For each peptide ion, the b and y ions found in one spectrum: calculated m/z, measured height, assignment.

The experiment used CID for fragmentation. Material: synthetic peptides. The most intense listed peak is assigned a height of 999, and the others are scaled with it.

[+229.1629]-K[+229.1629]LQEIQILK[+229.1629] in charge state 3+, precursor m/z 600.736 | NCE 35
mass 294.218 | height 60 | label b(1)(2+)
mass 350.760 | height 70 | label b(2)(2+)
mass 376.276 | height 460 | label y(1)
mass 414.789 | height 250 | label b(3)(2+)
mass 479.310 | height 999 | label b(4)(2+)
mass 489.360 | height 669 | label y(2)
mass 535.852 | height 649 | label b(5)(2+)
mass 587.428 | height 50 | label b(1)
mass 656.424 | height 739 | label b(7)(2+)
mass 700.512 | height 40 | label b(2)
mass 712.966 | height 220 | label b(8)(2+)
mass 730.502 | height 330 | label y(4)
mass 828.571 | height 30 | label b(3)
mass 843.586 | height 180 | label y(5)
mass 957.613 | height 60 | label b(4)
mass 972.629 | height 60 | label y(6)
mass 1070.697 | height 40 | label b(5)
mass 1100.688 | height 20 | label y(7)
mass 1198.756 | height 30 | label b(6)
mass 1213.772 | height 20 | label y(8)
mass 1311.840 | height 10 | label b(7)

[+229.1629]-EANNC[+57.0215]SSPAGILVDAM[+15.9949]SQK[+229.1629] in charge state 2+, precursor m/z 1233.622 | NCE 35
mass 376.276 | height 83 | label y(1)
mass 544.293 | height 83 | label b(3)
mass 591.366 | height 83 | label y(3)
mass 809.439 | height 416 | label y(5)
mass 818.366 | height 166 | label b(5)
mass 905.398 | height 166 | label b(6)
mass 924.466 | height 250 | label y(6)
mass 992.430 | height 666 | label b(7)
mass 1023.534 | height 166 | label y(7)
mass 1136.618 | height 333 | label y(8)
mass 1160.520 | height 333 | label b(9)
mass 1217.542 | height 166 | label b(10)
mass 1306.724 | height 166 | label y(10)
mass 1330.626 | height 583 | label b(11)
mass 1443.710 | height 333 | label b(12)
mass 1474.814 | height 666 | label y(12)
mass 1542.778 | height 333 | label b(13)
mass 1561.846 | height 166 | label y(13)
mass 1657.805 | height 999 | label b(14)

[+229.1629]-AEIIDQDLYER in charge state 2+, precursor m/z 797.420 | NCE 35
mass 301.207 | height 90 | label b(1)
mass 304.162 | height 10 | label y(2)
mass 430.250 | height 340 | label b(2)
mass 467.225 | height 30 | label y(3)
mass 543.334 | height 250 | label b(3)
mass 580.309 | height 879 | label y(4)
mass 582.798 | height 40 | label y(9)(2+)
mass 656.418 | height 210 | label b(4)
mass 695.336 | height 30 | label y(5)
mass 771.445 | height 999 | label b(5)
mass 823.394 | height 679 | label y(6)
mass 899.504 | height 60 | label b(6)
mass 938.421 | height 120 | label y(7)
mass 1014.531 | height 769 | label b(7)
mass 1051.505 | height 160 | label y(8)
mass 1127.615 | height 140 | label b(8)
mass 1164.589 | height 160 | label y(9)
mass 1290.678 | height 60 | label b(9)
mass 1293.632 | height 100 | label y(10)
mass 1419.720 | height 120 | label b(10)

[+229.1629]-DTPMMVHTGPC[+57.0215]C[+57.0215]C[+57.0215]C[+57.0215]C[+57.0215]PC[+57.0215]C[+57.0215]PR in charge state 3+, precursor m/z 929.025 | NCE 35
mass 272.172 | height 53 | label y(2)
mass 345.197 | height 210 | label b(1)
mass 432.202 | height 105 | label y(3)
mass 446.245 | height 158 | label b(2)
mass 505.177 | height 105 | label y(7)(2+)
mass 521.257 | height 263 | label b(7)(2+)
mass 543.298 | height 105 | label b(3)
mass 571.780 | height 315 | label b(8)(2+)
mass 585.193 | height 105 | label y(8)(2+)
mass 592.233 | height 263 | label y(4)
mass 600.291 | height 210 | label b(9)(2+)
mass 648.818 | height 210 | label b(10)(2+)
mass 665.208 | height 53 | label y(9)(2+)
mass 674.338 | height 210 | label b(4)
mass 689.286 | height 631 | label y(5)
mass 728.833 | height 105 | label b(11)(2+)
mass 745.223 | height 105 | label y(10)(2+)
mass 793.750 | height 315 | label y(11)(2+)
mass 805.379 | height 841 | label b(5)
mass 808.848 | height 210 | label b(12)(2+)
mass 822.260 | height 579 | label y(12)(2+)
mass 849.316 | height 526 | label y(6)
mass 872.784 | height 631 | label y(13)(2+)
mass 888.864 | height 999 | label b(13)(2+)
mass 904.447 | height 999 | label b(6)
mass 941.314 | height 105 | label y(14)(2+)
mass 968.879 | height 158 | label b(14)(2+)
mass 990.848 | height 53 | label y(15)(2+)
mass 1009.347 | height 210 | label y(7)
mass 1041.506 | height 421 | label b(7)
mass 1048.894 | height 210 | label b(15)(2+)
mass 1056.368 | height 105 | label y(16)(2+)
mass 1097.421 | height 158 | label b(16)(2+)
mass 1121.888 | height 158 | label y(17)(2+)
mass 1142.554 | height 158 | label b(8)
mass 1169.378 | height 263 | label y(8)
mass 1170.415 | height 210 | label y(18)(2+)
mass 1177.436 | height 53 | label b(17)(2+)
mass 1199.575 | height 105 | label b(9)
mass 1220.938 | height 210 | label y(19)(2+)
mass 1257.451 | height 158 | label b(18)(2+)
mass 1296.628 | height 53 | label b(10)
mass 1305.978 | height 105 | label b(19)(2+)
mass 1329.408 | height 315 | label y(9)
mass 1489.439 | height 53 | label y(10)
mass 1586.492 | height 210 | label y(11)
mass 1643.513 | height 263 | label y(12)
mass 1744.561 | height 53 | label y(13)

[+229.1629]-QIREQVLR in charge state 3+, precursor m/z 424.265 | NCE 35
mass 175.119 | height 250 | label y(1)
mass 288.203 | height 130 | label y(2)
mass 314.211 | height 150 | label b(3)(2+)
mass 322.690 | height 30 | label y(5)(2+)
mass 358.229 | height 230 | label b(1)
mass 378.732 | height 120 | label b(4)(2+)
mass 387.271 | height 180 | label y(3)
mass 400.741 | height 30 | label y(6)(2+)
mass 442.761 | height 330 | label b(5)(2+)
mass 457.283 | height 50 | label y(7)(2+)
mass 471.313 | height 180 | label b(2)
mass 492.295 | height 669 | label b(6)(2+)
mass 515.330 | height 200 | label y(4)
mass 548.837 | height 999 | label b(7)(2+)
mass 627.414 | height 90 | label b(3)
mass 644.373 | height 180 | label y(5)
mass 983.584 | height 30 | label b(6)

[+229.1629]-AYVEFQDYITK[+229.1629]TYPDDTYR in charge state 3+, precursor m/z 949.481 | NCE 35
mass 301.207 | height 50 | label b(1)
mass 338.182 | height 10 | label y(2)
mass 439.230 | height 330 | label y(3)
mass 464.271 | height 130 | label b(2)
mass 465.204 | height 20 | label y(7)(2+)
mass 554.257 | height 320 | label y(4)
mass 563.339 | height 110 | label b(3)
mass 669.284 | height 30 | label y(5)
mass 692.382 | height 270 | label b(4)
mass 694.356 | height 70 | label y(9)(2+)
mass 744.880 | height 140 | label y(10)(2+)
mass 766.337 | height 220 | label y(6)
mass 801.422 | height 70 | label y(11)(2+)
mass 839.450 | height 110 | label b(5)
mass 882.954 | height 999 | label y(12)(2+)
mass 908.998 | height 190 | label b(11)(2+)
mass 929.400 | height 130 | label y(7)
mass 959.522 | height 130 | label b(12)(2+)
mass 967.509 | height 70 | label b(6)
mass 1004.497 | height 50 | label y(14)(2+)
mass 1030.448 | height 160 | label y(8)
mass 1041.053 | height 260 | label b(13)(2+)
mass 1078.031 | height 90 | label y(15)(2+)
mass 1082.536 | height 539 | label b(7)
mass 1142.552 | height 40 | label y(16)(2+)
mass 1147.093 | height 290 | label b(15)(2+)
mass 1192.086 | height 120 | label y(17)(2+)
mass 1204.607 | height 629 | label b(16)(2+)
mass 1245.599 | height 100 | label b(8)
mass 1255.131 | height 30 | label b(17)(2+)
mass 1273.618 | height 160 | label y(18)(2+)
mass 1336.662 | height 130 | label b(18)(2+)
mass 1358.683 | height 80 | label b(9)
mass 1387.706 | height 50 | label y(9)
mass 1459.731 | height 30 | label b(10)
mass 1488.753 | height 70 | label y(10)
mass 1601.837 | height 20 | label y(11)
mass 1764.901 | height 20 | label y(12)

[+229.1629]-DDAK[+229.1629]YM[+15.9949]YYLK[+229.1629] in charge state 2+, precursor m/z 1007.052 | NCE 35
mass 345.197 | height 30 | label b(1)
mass 376.276 | height 270 | label y(1)
mass 460.224 | height 240 | label b(2)
mass 481.765 | height 20 | label y(5)(2+)
mass 489.360 | height 200 | label y(2)
mass 531.261 | height 10 | label b(3)
mass 652.423 | height 80 | label y(3)
mass 681.344 | height 40 | label b(7)(2+)
mass 741.925 | height 30 | label y(7)(2+)
mass 762.876 | height 160 | label b(8)(2+)
mass 777.444 | height 999 | label y(8)(2+)
mass 815.486 | height 220 | label y(4)
mass 819.418 | height 250 | label b(9)(2+)
mass 834.957 | height 739 | label y(9)(2+)
mass 888.519 | height 170 | label b(4)
mass 962.522 | height 589 | label y(5)
mass 1051.582 | height 70 | label b(5)
mass 1125.585 | height 160 | label y(6)
mass 1198.618 | height 80 | label b(6)
mass 1361.681 | height 50 | label b(7)
mass 1482.843 | height 40 | label y(7)
mass 1524.745 | height 60 | label b(8)
mass 1553.880 | height 240 | label y(8)
mass 1637.829 | height 150 | label b(9)
mass 1668.907 | height 90 | label y(9)